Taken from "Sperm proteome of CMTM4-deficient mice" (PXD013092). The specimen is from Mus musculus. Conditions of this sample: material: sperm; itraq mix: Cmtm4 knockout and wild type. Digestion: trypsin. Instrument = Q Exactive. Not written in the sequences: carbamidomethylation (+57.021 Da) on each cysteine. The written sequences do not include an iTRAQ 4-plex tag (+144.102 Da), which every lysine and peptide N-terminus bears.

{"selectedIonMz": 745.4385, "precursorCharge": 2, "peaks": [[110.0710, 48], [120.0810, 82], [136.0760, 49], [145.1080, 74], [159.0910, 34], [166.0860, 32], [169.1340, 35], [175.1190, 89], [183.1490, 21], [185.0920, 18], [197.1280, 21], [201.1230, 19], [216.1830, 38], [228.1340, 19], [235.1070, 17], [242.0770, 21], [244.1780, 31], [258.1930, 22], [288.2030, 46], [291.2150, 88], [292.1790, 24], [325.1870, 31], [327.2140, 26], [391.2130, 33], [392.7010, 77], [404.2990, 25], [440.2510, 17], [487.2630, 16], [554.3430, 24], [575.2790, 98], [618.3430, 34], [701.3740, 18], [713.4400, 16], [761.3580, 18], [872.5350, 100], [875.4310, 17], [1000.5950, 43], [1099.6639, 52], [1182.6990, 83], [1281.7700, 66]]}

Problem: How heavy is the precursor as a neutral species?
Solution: The calculation (m/z − 1.00728) × 2 returns 1488.862 Da.

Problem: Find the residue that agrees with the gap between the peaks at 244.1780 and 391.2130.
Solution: It works out to 147.0350, which fits methionine (M) with oxidation (residue mass 147.0354).

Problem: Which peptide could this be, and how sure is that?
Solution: VM[Oxidation]VQPINLIFR, probability 99%

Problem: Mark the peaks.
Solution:
ion	m/z
y1 +R	175.1190
y7	872.5350
y8 +Q	1000.5950
y9 +V	1099.6639
b1 +V	244.1780
b2 +M[Oxidation]	391.2130
b4 +VQ	618.3430
y10-CH4SO	1182.6990
b2-CH4SO	327.2140
b4-CH4SO	554.3430
a1	216.1830
precursor-CH4SO 2+	713.4400
internal VQP	325.1870
imm F	120.0810
intact tag	145.1080

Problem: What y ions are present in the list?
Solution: y1, y7, y8 and y9.

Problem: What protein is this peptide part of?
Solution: Small nuclear ribonucleoprotein E (Snrpe, P62305), residues 13 to 23.